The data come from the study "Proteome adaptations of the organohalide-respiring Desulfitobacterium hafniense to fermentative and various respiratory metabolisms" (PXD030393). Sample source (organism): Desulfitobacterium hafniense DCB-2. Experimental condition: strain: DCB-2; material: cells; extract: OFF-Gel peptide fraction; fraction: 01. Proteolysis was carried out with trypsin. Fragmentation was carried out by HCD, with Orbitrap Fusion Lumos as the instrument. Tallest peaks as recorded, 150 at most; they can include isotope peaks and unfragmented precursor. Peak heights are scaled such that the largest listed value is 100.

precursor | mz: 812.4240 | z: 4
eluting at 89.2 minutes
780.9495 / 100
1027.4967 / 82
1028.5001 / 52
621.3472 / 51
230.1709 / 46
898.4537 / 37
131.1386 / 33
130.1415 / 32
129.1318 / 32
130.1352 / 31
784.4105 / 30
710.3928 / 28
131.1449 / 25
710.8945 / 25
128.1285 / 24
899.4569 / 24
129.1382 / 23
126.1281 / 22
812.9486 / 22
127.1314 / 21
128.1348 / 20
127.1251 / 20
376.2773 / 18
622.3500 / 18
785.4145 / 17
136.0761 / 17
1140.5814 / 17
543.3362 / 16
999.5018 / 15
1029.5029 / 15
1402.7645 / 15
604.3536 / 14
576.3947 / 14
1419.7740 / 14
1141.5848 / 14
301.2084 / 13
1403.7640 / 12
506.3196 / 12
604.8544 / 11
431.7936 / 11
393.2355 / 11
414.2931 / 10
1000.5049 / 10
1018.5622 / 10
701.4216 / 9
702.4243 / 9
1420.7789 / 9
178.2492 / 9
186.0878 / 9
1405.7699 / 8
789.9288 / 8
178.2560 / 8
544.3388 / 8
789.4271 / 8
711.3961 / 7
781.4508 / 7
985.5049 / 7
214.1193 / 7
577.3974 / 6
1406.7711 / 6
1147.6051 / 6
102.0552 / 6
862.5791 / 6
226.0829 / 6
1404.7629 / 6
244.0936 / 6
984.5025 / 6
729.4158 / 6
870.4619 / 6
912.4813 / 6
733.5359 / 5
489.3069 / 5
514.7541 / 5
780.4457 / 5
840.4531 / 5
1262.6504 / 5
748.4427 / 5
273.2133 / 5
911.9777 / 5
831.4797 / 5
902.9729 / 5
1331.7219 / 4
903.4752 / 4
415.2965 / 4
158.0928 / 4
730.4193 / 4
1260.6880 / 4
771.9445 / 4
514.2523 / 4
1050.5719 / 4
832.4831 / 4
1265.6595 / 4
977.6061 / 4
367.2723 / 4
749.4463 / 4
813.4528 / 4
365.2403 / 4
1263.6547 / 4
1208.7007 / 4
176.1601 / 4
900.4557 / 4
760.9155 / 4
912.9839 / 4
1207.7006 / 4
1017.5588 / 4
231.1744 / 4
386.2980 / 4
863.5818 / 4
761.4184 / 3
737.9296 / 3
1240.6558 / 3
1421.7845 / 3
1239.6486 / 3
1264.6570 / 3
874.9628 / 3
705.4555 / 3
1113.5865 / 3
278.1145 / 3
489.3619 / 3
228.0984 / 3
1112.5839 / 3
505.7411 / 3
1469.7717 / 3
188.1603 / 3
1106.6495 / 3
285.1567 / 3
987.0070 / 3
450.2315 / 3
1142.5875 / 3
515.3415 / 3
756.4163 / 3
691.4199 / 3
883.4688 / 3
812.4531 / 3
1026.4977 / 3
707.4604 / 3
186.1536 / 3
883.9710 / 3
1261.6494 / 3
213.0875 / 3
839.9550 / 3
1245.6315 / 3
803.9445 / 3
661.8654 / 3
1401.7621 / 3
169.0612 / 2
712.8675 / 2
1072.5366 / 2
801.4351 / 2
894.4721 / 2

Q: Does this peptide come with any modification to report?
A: Yes, the peptide bears a TMT 6/10/11-plex tag on the N-terminus, a TMT 6/10/11-plex tag on K22 and a TMT 6/10/11-plex tag on K23.

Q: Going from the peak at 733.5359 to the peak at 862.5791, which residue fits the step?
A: The gap is 129.0432, which matches glutamate (E), residue mass 129.0426.

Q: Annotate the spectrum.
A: 102.0552 = E immonium, 126.1281 = reporter, 127.1251 = reporter, 127.1314 = reporter, 128.1285 = reporter, 128.1348 = reporter, 129.1318 = reporter, 129.1382 = reporter, 130.1352 = reporter, 130.1415 = reporter, 131.1386 = reporter, 131.1449 = reporter, 136.0761 = Y immonium, 158.0928 = internal NA-CO, 186.0878 = internal NA, 213.0875 = internal PD, 214.1193 = internal VN, 226.0829 = internal NE-H2O, 230.1709 = intact tag, 231.1744 = intact tag isotope, 244.0936 = internal NE, 278.1145 = internal YN, 285.1567 = internal VNA, 365.2403 = a1+, 367.2723 = y2++, 376.2773 = y1+, 393.2355 = b1+, 431.7936 = y3++, 489.3069 = y4++, 506.3196 = b2+, 604.3536 = y6++, 604.8544 = y6++ isotope, 621.3472 = b3+, 622.3500 = b3+ isotope, 661.8654 = y7++, 710.3928 = y8++, 710.8945 = y8++ isotope, 711.3961 = y8++ 2nd isotope, 733.5359 = y2+, 756.4163 = a4+, 760.9155 = y9++, 761.4184 = y9++ isotope, 784.4105 = b4+, 785.4145 = b4+ isotope, 789.4271 = y10++, 789.9288 = y10++ isotope, 839.9550 = y11++, 840.4531 = y11++ isotope, 862.5791 = y3+, 863.5818 = y3+ isotope, 870.4619 = a5+, 883.4688 = y12++, 883.9710 = y12++ isotope, 898.4537 = b5+, 899.4569 = b5+ isotope, 900.4557 = b5+ 2nd isotope, 902.9729 = y13-H2O++, 903.4752 = y13-H2O++ isotope, 911.9777 = y13++, 912.4813 = y13++ isotope, 912.9839 = y13++ 2nd isotope, 977.6061 = y4+, 999.5018 = a6+, 1000.5049 = a6+ isotope, 1027.4967 = b6+, 1028.5001 = b6+ isotope, 1029.5029 = b6+ 2nd isotope, 1106.6495 = y5+, 1112.5839 = a7+, 1113.5865 = a7+ isotope, 1140.5814 = b7+, 1141.5848 = b7+ isotope, 1142.5875 = b7+ 2nd isotope, 1207.7006 = y6+, 1208.7007 = y6+ isotope, 1239.6486 = b8+, 1240.6558 = b8+ isotope, 1401.7621 = y8-H2O+, 1419.7740 = y8+, 1420.7789 = y8+ isotope, 1421.7845 = y8+ 2nd isotope

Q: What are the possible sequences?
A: [+229.1629]-YIDYNEIVNAGSTGTPDTEDEK[+229.1629]K[+229.1629]
Conf.: very strong
Apparently also in the isolation window: [+229.1629]-ALEWM[+15.9949]GDSLK[+229.1629] (2+), giving 414.2931 = b2+, 489.3619 = y2+, 543.3362 = b3+, 576.3947 = y3+, 691.4199 = y4+, 729.4158 = b4+, 748.4427 = y5+